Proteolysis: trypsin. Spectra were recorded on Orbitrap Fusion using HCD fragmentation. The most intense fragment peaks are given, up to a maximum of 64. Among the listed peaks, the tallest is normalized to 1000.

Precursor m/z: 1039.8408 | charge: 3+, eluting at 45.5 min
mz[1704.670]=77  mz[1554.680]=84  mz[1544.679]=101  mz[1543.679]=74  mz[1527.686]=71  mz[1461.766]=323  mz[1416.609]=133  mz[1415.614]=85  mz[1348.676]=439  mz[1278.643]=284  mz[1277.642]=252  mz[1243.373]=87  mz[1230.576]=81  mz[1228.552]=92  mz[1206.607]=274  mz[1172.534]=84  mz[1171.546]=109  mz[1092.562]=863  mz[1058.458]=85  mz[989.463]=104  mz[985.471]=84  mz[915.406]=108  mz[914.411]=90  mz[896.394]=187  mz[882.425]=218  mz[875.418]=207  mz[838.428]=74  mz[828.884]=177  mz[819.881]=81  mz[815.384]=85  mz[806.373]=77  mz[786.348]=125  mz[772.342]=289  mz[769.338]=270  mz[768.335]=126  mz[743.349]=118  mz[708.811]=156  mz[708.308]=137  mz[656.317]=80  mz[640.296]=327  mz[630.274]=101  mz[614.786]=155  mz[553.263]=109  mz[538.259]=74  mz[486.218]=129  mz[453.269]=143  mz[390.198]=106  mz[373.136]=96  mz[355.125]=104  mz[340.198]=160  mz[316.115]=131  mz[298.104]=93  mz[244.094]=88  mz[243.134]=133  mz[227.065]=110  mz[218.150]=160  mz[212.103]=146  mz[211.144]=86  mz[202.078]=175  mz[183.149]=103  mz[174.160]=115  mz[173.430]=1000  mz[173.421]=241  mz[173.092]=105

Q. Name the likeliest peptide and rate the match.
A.
- EADPNKMQGSLEDQIIAANPLLESYGN[Deamidated]AK [confident]

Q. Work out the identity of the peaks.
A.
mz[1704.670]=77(?)  mz[1554.680]=84(?)  mz[1544.679]=101(b(14) 13C)  mz[1543.679]=74(b(14))  mz[1527.686]=71(?)  mz[1461.766]=323(y(14))  mz[1416.609]=133(b(13) 13C)  mz[1415.614]=85(b(13))  mz[1348.676]=439(y(13))  mz[1278.643]=284(y(12) 13C)  mz[1277.642]=252(y(12))  mz[1243.373]=87(?)  mz[1230.576]=81(?)  mz[1228.552]=92(?)  mz[1206.607]=274(y(11))  mz[1172.534]=84(?)  mz[1171.546]=109(b(11))  mz[1092.562]=863(y(10))  mz[1058.458]=85(b(10))  mz[989.463]=104(?)  mz[985.471]=84(?)  mz[915.406]=108(?)  mz[914.411]=90(b(8))  mz[896.394]=187(b(8)-H2O)  mz[882.425]=218(y(8))  mz[875.418]=207(?)  mz[838.428]=74(?)  mz[828.884]=177(b(15)++)  mz[819.881]=81(b(15)-H2O++)  mz[815.384]=85(?)  mz[806.373]=77(?)  mz[786.348]=125(b(7))  mz[772.342]=289(b(14)++)  mz[769.338]=270(y(7))  mz[768.335]=126(b(7)-H2O)  mz[743.349]=118(?)  mz[708.811]=156(b(13)++ 13C)  mz[708.308]=137(b(13)++)  mz[656.317]=80(int. PNKMQG)  mz[640.296]=327(y(6))  mz[630.274]=101(?)  mz[614.786]=155(?)  mz[553.263]=109(y(5))  mz[538.259]=74(?)  mz[486.218]=129(b(9)++)  mz[453.269]=143(int. PLLE)  mz[390.198]=106(y(4))  mz[373.136]=96(int. EDQ)  mz[355.125]=104(int. EDQ-H2O)  mz[340.198]=160(int. PNK)  mz[316.115]=131(b(3))  mz[298.104]=93(b(3)-H2O)  mz[244.094]=88(int. DQ)  mz[243.134]=133(int. LE)  mz[227.065]=110(?)  mz[218.150]=160(y(2))  mz[212.103]=146(int. PN)  mz[211.144]=86(int. PL)  mz[202.078]=175(?)  mz[183.149]=103(int. PL-CO)  mz[174.160]=115(?)  mz[173.430]=1000(?)  mz[173.421]=241(?)  mz[173.092]=105(a(2))

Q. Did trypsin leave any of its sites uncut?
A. Missed sites: 1, after K6.

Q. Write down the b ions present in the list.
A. b3, b7, b8, b9, b10, b11, b13, b14 and b15.

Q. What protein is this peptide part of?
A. Myosin heavy chain, fast skeletal muscle isoform X4 (LOC106600782, A0ABM3CJC1, Salmo salar), residues 212 to 240 (shared; other genes: 4).